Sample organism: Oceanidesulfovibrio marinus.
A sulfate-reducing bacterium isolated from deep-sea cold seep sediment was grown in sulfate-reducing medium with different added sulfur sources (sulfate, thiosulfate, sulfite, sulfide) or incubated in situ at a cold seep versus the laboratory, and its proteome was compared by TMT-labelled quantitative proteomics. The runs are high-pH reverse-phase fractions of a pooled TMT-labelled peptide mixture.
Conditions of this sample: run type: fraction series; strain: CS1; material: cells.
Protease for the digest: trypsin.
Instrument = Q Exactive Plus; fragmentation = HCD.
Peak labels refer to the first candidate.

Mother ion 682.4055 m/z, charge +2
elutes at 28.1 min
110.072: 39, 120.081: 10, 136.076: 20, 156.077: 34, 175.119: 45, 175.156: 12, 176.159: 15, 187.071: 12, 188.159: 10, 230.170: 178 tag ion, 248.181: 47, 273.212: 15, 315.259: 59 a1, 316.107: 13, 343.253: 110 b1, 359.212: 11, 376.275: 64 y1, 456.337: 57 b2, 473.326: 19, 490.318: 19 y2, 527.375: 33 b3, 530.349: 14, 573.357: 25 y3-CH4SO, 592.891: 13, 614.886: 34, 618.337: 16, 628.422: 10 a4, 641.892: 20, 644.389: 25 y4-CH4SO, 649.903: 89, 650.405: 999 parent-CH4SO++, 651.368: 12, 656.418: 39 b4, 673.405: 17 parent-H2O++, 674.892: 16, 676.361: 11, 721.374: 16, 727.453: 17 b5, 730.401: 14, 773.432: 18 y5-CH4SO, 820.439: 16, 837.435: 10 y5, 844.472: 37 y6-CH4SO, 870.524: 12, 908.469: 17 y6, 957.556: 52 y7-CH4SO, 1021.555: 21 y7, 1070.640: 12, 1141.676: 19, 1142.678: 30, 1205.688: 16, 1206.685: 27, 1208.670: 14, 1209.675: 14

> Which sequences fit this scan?
[TMT6plex]-IIAEAM[Oxidation]NK[TMT6plex] (confidence 0.99)

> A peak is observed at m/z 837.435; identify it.
The peak at m/z 837.435 belongs to y5, i.e. the last 5 residues (EAMNK), charge 1+.